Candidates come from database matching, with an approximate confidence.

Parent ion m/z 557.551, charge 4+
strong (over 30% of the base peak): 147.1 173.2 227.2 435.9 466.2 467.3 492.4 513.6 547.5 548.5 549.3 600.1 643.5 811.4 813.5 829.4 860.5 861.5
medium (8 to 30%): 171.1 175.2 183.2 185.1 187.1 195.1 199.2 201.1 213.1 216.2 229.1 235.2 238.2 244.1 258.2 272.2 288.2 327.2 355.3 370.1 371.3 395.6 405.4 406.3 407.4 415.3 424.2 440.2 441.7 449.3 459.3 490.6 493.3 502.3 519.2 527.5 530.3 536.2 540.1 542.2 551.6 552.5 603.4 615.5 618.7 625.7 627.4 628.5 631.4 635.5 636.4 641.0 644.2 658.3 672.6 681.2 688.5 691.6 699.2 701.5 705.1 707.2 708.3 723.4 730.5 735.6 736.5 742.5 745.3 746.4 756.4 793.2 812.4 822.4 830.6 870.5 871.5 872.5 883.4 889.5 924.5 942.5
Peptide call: (+42.01)-KLASQGDSISSQLGPIHPPPR (prob. 85%)
PTMs: acetylation on the N-terminus
Backbone bonds with an ion: 14 of 20
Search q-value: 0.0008
Observed mass: 2226.175 Da
Residues the ladder does not order: L2-A3, S4-G6, S8-I9, S11-Q12
Identified fragments:
- 466.2: y4
- 643.5: y12^2
- 435.9: y8^2
- 492.4: y9^2
- 829.4: b8 or y16^2
- 600.1: y11^2
- 811.4: b8-H2O
- 467.3: y4 iso1
- 813.5: y7
- 870.5: y8
- 942.5: b9
- 742.5: b7
- 175.2: y1
- 272.2: y2
- 871.5: y8 iso1
- 627.4: b6
- 756.4: b15^2
- 355.3: b3
- 603.4: y5
- 327.2: a3
- 171.1: b1

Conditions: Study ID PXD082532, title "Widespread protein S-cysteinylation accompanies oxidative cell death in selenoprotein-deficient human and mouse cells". Species in the dataset: Homo sapiens and Mus musculus. The sample: extract: in-gel tryptic digest. Cleavage enzyme: trypsin. Acquisition details: instrument Orbitrap Fusion Lumos, fragmentation HCD. Fragment tolerance: 0.5 m/z.